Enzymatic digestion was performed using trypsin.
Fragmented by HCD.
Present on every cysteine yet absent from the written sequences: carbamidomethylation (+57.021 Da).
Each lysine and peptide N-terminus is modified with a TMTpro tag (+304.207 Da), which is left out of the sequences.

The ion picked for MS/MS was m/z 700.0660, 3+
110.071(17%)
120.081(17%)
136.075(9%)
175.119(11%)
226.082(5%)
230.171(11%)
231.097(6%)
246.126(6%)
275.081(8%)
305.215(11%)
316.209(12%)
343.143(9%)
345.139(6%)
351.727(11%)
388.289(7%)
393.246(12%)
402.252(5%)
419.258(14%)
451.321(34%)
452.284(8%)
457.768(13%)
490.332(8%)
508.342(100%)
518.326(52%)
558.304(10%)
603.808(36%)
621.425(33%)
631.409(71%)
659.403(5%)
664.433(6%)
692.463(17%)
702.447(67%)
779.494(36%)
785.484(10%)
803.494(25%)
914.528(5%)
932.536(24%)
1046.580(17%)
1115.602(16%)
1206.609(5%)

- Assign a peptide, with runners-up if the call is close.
  1. NVIATENCISAIGK, probability 0.99

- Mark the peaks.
  451.321: y1; 508.342: y2; 621.425: y3; 692.463: y4; 779.494: y5; 419.258: b1; 518.326: b2; 631.409: b3; 702.447: b4; 803.494: b5; 932.536: b6; 1046.580: b7; 1206.609: b8; 785.484: b5-H2O; 914.528: b6-H2O; 490.332: a2; 231.097: internal-TE; 275.081: internal-NC; 345.139: internal-TEN; 305.215: whole tag

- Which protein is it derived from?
  Ran-binding protein 6 (RANBP6, O60518), residues 973 to 986.

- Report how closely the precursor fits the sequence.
  Calculation gives m/z 700.0656, hence an error of +0.6 ppm.

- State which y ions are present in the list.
  y1, y2, y3, y4 and y5.